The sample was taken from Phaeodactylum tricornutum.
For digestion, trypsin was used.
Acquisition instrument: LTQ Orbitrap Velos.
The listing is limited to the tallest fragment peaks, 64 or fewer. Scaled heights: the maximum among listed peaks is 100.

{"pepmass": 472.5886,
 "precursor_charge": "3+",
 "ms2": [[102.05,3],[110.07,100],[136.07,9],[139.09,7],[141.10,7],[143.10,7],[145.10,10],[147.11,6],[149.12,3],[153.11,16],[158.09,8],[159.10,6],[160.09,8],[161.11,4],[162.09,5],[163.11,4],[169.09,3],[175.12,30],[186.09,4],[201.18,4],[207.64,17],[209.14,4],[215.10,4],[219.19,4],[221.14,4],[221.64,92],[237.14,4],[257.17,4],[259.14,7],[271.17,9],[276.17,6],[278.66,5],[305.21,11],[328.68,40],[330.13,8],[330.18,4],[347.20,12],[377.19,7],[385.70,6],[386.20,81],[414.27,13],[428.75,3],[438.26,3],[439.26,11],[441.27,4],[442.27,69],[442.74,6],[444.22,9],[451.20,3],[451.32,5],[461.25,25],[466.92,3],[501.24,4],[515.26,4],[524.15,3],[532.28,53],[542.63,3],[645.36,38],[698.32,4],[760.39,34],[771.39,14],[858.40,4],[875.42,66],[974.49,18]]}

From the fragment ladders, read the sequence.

Precursor (3+) at m/z 472.5886: neutral mass 1414.744 Da.

In the y series, reading runs from the C-terminus and begins at water plus a proton (19.018):
y1 175.12: +156.10 = R
y2 276.17: +101.05 = T
y3 347.20: +71.03 = A
y4 461.25: +114.05 = N
y5 532.28: +71.03 = A
y6 645.36: +113.08 = L/I
y7 760.39: +115.03 = D
y8 875.42: +115.03 = D
y9 974.49: +99.07 = V
Last y ion to whole peptide (MH+): 441.26 = H with the terminal +304.21

b ions, from the N-terminus, starting at a proton (1.007):
b1 442.27: +441.26 = H with the terminal +304.21
b? 771.39: +329.12 = an open gap

The peptide matched here is [iTRAQ8plex]-HVDDLANATR; its mass is calculated as 1414.747 Da. Caveat: nothing in these steps tells L from I.

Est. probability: 99%
Matched peaks:
175.12 y1+ +R
276.17 y2+ +T
347.20 y3+ +A
461.25 y4+ +N
532.28 y5+ +A
645.36 y6+ +L
760.39 y7+ +D
875.42 y8+ +D
974.49 y9+ +V
442.27 b1+ +[iTRAQ8plex]-H
221.64 b1++
271.17 b2++ +V
328.68 b3++ +D
771.39 b4+ +D
386.20 b4++
442.74 b5++ +L
158.09 y1-NH3+
259.14 y2-NH3+
330.18 y3-NH3+
444.22 y4-NH3+
515.26 y5-NH3+
858.40 y8-NH3+
377.19 b4-H2O++
414.27 a1+
466.92 precursor-NH3+++
186.09 AN internal
215.10 VD internal
110.07 imm. H
305.21 whole tag